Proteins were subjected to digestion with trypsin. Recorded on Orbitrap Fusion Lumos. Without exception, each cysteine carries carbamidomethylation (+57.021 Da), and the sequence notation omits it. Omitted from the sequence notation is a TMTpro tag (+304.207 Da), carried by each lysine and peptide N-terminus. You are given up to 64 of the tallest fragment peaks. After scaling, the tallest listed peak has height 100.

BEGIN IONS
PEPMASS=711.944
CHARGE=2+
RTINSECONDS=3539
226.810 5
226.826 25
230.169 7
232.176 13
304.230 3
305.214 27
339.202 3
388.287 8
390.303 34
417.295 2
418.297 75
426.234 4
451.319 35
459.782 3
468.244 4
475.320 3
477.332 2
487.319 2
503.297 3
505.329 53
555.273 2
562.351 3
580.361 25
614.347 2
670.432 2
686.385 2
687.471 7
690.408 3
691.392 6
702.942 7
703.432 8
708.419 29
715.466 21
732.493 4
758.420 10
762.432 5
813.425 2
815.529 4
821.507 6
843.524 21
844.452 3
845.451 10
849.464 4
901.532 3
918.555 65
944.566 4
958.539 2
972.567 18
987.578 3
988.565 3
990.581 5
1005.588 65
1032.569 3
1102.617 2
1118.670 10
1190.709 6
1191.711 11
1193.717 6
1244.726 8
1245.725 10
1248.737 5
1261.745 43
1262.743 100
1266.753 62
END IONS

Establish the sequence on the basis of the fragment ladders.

The precursor, m/z 711.944 with charge state 2+, has neutral mass 1421.873 Da.

y ions in order from the C-terminus, measured from water plus a proton (19.018):
y1 451.319: +432.301 = K(+304.21)
y2 580.361: +129.042 = E
y3 708.419: +128.058 = Q
y4 821.507: +113.088 = L/I
y5 918.555: +97.048 = P
y6 1005.588: +87.033 = S
From the last y ion to the whole peptide (MH+): 417.29 = L/I with the terminal +304.21

b-ion series, N-terminus onward, starting at 1.007 (a proton):
b1 418.297: +417.290 = L/I with the terminal +304.21
b2 505.329: +87.032 = S
b4 715.466: +210.137 = a gap consistent with L/I + P
b5 843.524: +128.058 = Q
b6 972.567: +129.043 = E
MH+ less water exceeds the last b ion by 432.30, corresponding to K(+304.21)

ISPLQEK, calculated mass 1421.874 Da, is the peptide that was matched. Caveat: nothing in these steps tells L from I.

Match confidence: high, 99%
Peaks accounted for: 451.319: y1, 580.361: y2, 708.419: y3, 821.507: y4, 918.555: y5, 459.782: y5(2+), 1005.588: y6, 503.297: y6(2+), 418.297: b1, 505.329: b2, 715.466: b4, 843.524: b5, 972.567: b6, 562.351: y2-18, 690.408: y3-18, 691.392: y3-17, 901.532: y5-17, 987.578: y6-18, 988.565: y6-17, 487.319: b2-18, 390.303: a1, 477.332: a2, 687.471: a4, 815.529: a5, 944.566: a6, 702.942: precursor-18(2+), 703.432: precursor-17(2+), 339.202: internal PLQ, 426.234: internal SPLQ, 468.244: internal PLQE, 305.214: whole tag